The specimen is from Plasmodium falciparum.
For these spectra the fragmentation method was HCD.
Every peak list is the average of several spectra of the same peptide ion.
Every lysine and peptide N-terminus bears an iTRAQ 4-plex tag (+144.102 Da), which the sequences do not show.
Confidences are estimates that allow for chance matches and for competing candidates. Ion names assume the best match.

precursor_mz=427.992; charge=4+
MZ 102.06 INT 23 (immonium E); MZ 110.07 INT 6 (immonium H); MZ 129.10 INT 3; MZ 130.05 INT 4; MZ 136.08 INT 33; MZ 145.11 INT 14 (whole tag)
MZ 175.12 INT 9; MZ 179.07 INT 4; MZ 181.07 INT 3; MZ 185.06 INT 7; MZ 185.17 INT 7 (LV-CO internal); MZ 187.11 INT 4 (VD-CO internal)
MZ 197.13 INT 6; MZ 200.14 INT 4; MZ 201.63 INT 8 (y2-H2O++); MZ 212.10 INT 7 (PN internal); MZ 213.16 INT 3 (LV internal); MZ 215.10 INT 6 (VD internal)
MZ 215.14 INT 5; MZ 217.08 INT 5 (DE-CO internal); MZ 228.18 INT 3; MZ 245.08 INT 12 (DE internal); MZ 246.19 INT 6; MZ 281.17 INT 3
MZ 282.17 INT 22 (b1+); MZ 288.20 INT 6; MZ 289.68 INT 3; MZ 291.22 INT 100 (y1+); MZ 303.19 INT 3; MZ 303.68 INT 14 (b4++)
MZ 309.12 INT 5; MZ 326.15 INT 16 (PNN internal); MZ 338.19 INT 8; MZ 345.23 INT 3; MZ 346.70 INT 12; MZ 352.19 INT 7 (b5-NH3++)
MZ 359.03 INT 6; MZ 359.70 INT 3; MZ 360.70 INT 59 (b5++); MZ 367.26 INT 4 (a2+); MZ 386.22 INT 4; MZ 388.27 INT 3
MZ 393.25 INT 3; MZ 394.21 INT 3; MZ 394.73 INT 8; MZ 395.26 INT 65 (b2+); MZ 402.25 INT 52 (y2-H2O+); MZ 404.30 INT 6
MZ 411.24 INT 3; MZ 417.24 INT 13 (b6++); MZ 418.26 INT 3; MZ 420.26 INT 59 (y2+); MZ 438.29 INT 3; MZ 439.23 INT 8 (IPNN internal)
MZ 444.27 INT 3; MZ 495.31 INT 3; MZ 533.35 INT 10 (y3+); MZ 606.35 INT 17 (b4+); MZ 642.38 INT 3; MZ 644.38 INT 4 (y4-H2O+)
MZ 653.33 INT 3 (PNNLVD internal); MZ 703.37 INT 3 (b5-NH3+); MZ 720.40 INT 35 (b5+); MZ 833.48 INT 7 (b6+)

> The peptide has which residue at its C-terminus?
Lysine, i.e. K.

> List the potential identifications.
HIPNNLVDELEK (prob. 99%)

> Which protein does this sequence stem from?
Cytoadherence-linked asexual protein 3.1 (CLAG3.1, O77310), residues 661 to 672.